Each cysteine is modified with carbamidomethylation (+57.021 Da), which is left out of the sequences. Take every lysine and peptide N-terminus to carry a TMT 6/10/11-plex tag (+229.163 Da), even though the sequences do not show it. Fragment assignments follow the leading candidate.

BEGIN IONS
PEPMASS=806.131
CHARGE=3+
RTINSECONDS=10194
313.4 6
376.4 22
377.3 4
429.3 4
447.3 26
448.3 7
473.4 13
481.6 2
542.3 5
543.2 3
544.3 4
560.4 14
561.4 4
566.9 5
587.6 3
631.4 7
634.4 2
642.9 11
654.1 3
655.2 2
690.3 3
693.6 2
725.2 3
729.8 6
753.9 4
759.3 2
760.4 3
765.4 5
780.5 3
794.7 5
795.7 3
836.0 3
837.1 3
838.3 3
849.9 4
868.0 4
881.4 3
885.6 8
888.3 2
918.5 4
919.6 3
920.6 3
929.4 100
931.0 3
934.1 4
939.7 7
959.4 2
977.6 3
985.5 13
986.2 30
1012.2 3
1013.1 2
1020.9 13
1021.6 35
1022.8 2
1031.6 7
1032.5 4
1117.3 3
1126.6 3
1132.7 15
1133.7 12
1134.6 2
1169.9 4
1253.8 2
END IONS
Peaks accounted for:
- 376.4: y1
- 447.3: y2
- 560.4: y3
- 631.4: y4
- 642.9: y10++
- 693.6: y11++
- 918.5: b6
- 1031.6: b7
- 1132.7: b8
- 929.4: b15++
- 429.3: y2-H2O
- 985.5: b16++ or y16++
- 1020.9: y17++ or b17++
- 561.4: y3 M+1
- 1032.5: b7 M+1
- 1133.7: b8 M+1
Possible peptides:
#1 FAELLDLTPEVAEQALAK (very high)
Mods: only the fixed ones | Calculated mass: 2415.3667 Da | Bonds covered: 7 of 17 | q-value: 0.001 | Source protein: 26S proteasome non-ATPase regulatory subunit 12 (PAPYR_10374, A0ABQ8U633) | Termini: one end was not made by the enzyme | Order taken from the database: F1-D6, P9-Q14

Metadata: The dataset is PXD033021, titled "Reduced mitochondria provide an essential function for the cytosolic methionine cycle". The sample was taken from Paratrimastix pyriformis. Conditions of this sample: material: cells; tmt channels: differential centrifugation subcellular fractions (LOPIT). Digest: trypsin. Mass spectrometer: Orbitrap Fusion. Fragmentation method: CID. Fragment m/z values are accurate only to about 0.5.